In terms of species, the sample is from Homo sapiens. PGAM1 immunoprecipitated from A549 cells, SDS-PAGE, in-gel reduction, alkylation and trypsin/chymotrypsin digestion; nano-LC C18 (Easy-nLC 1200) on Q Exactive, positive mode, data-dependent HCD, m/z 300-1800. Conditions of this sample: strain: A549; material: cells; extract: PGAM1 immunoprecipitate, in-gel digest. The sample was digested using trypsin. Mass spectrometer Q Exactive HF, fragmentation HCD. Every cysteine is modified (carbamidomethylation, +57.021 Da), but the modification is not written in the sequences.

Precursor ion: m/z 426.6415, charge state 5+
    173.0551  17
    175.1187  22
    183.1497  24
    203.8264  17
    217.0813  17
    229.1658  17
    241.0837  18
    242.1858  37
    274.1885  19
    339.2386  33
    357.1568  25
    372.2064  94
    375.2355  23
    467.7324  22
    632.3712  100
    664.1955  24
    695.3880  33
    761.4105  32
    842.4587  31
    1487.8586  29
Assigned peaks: 632.3712 is y5, 761.4105 is y6, 242.1858 is b2, 339.2386 is b3, 372.2064 is y6-H2O^2, 173.0551 is internal-GD, 357.1568 is internal-PMQ, 695.3880 is internal-PIKPMQ
Candidate peptides:
  LKPIKPMQFLGDEETVRK | 60%